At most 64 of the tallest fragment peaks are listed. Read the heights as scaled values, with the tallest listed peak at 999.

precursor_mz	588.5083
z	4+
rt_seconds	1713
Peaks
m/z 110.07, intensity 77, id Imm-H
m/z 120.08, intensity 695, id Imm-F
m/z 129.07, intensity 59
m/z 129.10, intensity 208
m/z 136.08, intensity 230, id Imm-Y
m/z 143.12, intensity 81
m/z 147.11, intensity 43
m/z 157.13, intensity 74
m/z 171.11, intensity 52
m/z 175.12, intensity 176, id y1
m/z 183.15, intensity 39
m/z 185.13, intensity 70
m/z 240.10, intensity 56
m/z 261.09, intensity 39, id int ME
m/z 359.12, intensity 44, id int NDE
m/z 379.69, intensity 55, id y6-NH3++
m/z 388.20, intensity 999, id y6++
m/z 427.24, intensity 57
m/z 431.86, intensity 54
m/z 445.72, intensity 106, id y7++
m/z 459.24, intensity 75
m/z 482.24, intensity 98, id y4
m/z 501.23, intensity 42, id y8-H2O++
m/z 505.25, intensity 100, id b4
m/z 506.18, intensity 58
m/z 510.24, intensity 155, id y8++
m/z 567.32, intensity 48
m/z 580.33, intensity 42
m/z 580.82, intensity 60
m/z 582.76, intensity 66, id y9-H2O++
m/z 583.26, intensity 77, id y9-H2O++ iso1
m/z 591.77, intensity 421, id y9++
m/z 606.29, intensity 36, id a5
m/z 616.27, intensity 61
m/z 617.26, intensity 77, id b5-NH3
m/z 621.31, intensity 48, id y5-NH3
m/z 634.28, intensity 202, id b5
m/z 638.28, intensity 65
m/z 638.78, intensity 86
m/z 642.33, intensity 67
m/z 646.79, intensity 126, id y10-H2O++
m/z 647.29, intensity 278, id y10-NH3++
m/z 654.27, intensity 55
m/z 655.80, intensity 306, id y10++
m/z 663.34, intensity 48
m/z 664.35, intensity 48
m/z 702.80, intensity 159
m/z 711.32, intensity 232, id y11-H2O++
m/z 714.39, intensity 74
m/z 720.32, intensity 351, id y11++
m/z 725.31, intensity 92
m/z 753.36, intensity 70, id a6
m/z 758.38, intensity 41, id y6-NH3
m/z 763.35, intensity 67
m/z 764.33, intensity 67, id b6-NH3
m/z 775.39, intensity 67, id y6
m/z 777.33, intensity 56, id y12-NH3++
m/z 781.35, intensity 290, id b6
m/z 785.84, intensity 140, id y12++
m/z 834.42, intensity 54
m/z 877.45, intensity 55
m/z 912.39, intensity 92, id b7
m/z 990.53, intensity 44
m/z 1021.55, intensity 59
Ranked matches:
  KFNDEFMEQYEDHRGYSR	firm, 99%
Mods: none; Calculated mass: 2350.0073 Da; Precursor mass error: -1.4 ppm; Cleavages seen: 11 of 17; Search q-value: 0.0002; Precursor neutral mass: 2350.004 Da

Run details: Enzymatic digestion was performed using trypsin. MS/MS fragmentation: HCD.